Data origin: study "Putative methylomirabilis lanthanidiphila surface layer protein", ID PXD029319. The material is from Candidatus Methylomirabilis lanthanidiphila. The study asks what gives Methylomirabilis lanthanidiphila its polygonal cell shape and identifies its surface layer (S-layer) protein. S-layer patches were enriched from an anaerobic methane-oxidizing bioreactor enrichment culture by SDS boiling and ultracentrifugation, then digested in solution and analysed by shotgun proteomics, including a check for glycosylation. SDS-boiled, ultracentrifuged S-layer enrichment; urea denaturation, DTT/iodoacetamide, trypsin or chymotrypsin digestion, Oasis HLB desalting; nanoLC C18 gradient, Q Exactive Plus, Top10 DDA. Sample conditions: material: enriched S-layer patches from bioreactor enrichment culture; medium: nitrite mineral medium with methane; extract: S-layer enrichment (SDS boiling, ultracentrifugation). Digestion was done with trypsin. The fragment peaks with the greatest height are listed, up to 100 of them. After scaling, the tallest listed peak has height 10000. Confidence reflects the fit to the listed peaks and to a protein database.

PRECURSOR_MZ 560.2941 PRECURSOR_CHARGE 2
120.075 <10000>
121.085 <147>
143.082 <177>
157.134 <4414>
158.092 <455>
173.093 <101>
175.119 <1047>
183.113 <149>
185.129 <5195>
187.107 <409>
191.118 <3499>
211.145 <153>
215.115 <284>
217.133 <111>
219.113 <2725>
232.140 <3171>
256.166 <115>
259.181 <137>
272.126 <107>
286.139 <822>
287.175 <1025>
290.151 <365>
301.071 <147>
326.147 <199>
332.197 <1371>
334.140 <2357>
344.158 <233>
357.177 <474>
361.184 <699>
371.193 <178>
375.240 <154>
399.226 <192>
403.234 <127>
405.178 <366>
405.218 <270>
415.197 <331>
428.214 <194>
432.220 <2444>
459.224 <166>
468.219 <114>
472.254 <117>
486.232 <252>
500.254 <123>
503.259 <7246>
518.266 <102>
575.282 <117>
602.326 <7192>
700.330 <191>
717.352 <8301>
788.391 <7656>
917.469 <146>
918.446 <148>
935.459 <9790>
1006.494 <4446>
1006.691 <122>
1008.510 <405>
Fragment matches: 143.08 is internal AA; 157.13 is a2; 158.09 is y1-NH3; 175.12 is y1; 185.13 is b2; 191.12 is internal AF-CO; 215.12 is y2-NH3; 219.11 is internal AF; 232.14 is y2; 272.13 is internal AAE; 286.14 is internal ADV; 290.15 is internal AFA; 332.20 is b3; 334.14 is internal FAD; 344.16 is y3-NH3; 357.18 is internal ADVA; 361.18 is y3; 371.19 is internal VAAE; 375.24 is a4; 403.23 is b4; 405.18 is internal AFAD; 415.20 is y4-NH3; 432.22 is y4; 459.22 is y9-H2O++; 486.23 is y5-NH3; 500.25 is b5-H2O; 503.26 is y5; 518.27 is b5; 602.33 is y6; 700.33 is y7-NH3; 717.35 is y7; 788.39 is y8; 935.46 is y9; 1006.49 is y10
Ranked matches:
1. IAFADVAAEGR, 0.99
PTMs: none
Precursor mass error: +1.4 ppm
Source protein: Uncharacterized protein (MELA_02082, A0A564ZLG0)
Taxon: Candidatus Methylomirabilis
Observed mass: 1118.574 Da
Order not shown by the fragments: none